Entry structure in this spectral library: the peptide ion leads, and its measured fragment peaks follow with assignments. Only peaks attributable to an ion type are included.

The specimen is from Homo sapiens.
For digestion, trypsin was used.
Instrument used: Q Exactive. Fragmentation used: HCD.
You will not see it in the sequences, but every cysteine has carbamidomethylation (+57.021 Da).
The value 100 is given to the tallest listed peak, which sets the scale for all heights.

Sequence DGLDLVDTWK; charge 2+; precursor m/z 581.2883
129.102 13 y1-H2O+
130.085 10 y1-NH3+
147.111 15 y1+
159.090 8 W immonium
258.142 7 a3+
286.137 10 b3+
333.189 12 y2+
401.162 26 b4+
434.234 15 y3+
549.261 9 y4+
648.325 38 y5+
761.410 41 y6+
876.439 100 y7+
Posterior probability: 99%

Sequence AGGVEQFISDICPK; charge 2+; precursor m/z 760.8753
120.081 64 F immonium
129.103 22 y1-H2O+
147.113 21 y1+
186.089 22 b3+
244.165 32 y2+
257.161 60 a4+
285.156 25 b4+
404.197 31 y3+
517.284 27 y4+
689.324 34 b7+
719.340 100 y6+
832.421 92 y7+
979.489 84 y8+
1107.552 68 y9+
1236.593 77 y10+
Posterior probability: 99%

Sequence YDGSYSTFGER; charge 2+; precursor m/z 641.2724
136.075 100 Y immonium
145.061 1 int. GS
175.119 8 y1+
242.077 2 int. DGS-H2O
251.102 33 a2+
260.086 2 int. DGS
279.097 45 b2+
336.117 13 b3+
361.182 13 y3+
395.154 5 a4+
405.140 15 b4-H2O+
423.150 8 b4+
493.218 4 y9-H2O++
508.250 13 y4+
568.199 1 b5-H2O+
609.298 20 y5+
632.763 2 parent-NH3++
696.328 58 y6+
859.392 41 y7+
946.422 13 y8+
985.429 4 y9-H2O+
1003.445 74 y9+
1100.457 4 y10-H2O+
1101.447 3 y10-NH3+
1118.470 29 y10+
Posterior probability: 99%

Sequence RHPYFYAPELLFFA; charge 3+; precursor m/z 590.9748
120.082 100 F immonium
136.077 3 Y immonium
227.103 12 int. PE
237.125 24 y2+
340.188 7 int. PEL
468.231 6 b7++
581.281 50 b9++
637.822 26 b10++
638.321 26 b10++ 13C
694.360 5 b11++
701.347 4 b5+
864.413 5 b6+
935.457 33 b7+
1161.533 13 b9+
1274.621 12 b10+
1275.617 14 b10+ 13C
Posterior probability: 99%

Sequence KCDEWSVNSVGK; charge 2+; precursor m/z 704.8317
101.107 8 a1+
129.102 100 y1-H2O+
130.086 12 y1-NH3+
147.112 23 y1+
186.123 14 y2-H2O+
204.134 61 y2+
271.121 4 b2-H2O+
272.105 3 b2-NH3+
289.131 14 b2+
303.202 10 y3+
390.229 16 y4+
404.159 12 b3+
405.106 5 int. CDE
504.276 16 y5+
516.181 4 b4-NH3+
533.200 4 b4+
544.725 4 b9-H2O++
553.725 5 b9++
603.344 9 y6+
690.379 26 y7+
695.820 12 parent-H2O++
696.315 42 parent-NH3++
719.275 8 b5+
806.310 3 b6+
876.451 22 y8+
905.381 8 b7+
1005.498 20 y9+
1088.437 8 b9-H2O+
1106.448 9 b9+
1107.457 9 b9+ 13C
1120.519 25 y10+
1187.515 9 b10-H2O+
1188.491 5 b10-NH3+
1205.520 16 b10+
1245.528 5 b11-NH3+
1262.534 10 b11+
1280.550 49 y11+
Posterior probability: 99%